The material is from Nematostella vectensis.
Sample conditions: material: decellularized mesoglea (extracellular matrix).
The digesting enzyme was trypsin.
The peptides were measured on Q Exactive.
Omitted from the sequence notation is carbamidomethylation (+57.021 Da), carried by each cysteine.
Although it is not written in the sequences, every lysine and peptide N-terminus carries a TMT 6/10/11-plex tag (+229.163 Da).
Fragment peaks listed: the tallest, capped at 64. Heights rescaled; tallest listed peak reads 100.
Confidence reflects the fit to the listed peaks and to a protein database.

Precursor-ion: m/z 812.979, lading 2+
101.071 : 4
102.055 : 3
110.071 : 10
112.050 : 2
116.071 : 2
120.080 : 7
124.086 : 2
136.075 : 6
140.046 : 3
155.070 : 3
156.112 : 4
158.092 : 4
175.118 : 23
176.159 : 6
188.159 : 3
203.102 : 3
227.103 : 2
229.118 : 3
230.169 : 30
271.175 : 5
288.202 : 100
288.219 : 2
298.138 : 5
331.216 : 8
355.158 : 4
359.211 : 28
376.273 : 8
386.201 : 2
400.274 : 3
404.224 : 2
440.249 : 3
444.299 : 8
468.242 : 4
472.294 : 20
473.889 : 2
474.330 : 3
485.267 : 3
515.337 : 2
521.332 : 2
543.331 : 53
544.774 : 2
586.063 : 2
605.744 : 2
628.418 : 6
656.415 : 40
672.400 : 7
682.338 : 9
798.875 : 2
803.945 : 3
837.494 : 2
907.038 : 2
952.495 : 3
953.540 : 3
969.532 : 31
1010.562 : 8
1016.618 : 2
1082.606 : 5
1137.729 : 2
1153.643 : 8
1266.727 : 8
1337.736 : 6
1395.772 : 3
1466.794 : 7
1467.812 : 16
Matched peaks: 102.055 [Imm-E], 158.092 [y1-NH3], 175.118 [y1], 229.118 [int. DI], 230.169 [whole tag], 271.175 [y2-NH3], 288.202 [y2], 298.138 [int. PAQ[Deamidated]], 331.216 [a1], 355.158 [int. PAQ[Deamidated]G], 359.211 [b1], 386.201 [y3-NH3], 444.299 [a2], 468.242 [int. PAQ[Deamidated]GI], 472.294 [b2], 485.267 [y9++], 515.337 [a3], 543.331 [b3], 628.418 [a4], 656.415 [b4], 672.400 [y6], 953.540 [b7], 969.532 [y9], 1010.562 [b8], 1082.606 [y10], 1153.643 [y11], 1266.727 [y12], 1337.736 [b11]
Best match: EIAIPAQ[Deamidated]GIVDIR
ID confidence: 98%
Mods: deamidation on Q7
Calculated mass: 1623.9399 Da
Matched intensity: 75%
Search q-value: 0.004
Protein's organism: Nematostella vectensis
Order not shown by the fragments: P5-Q7, I9-D11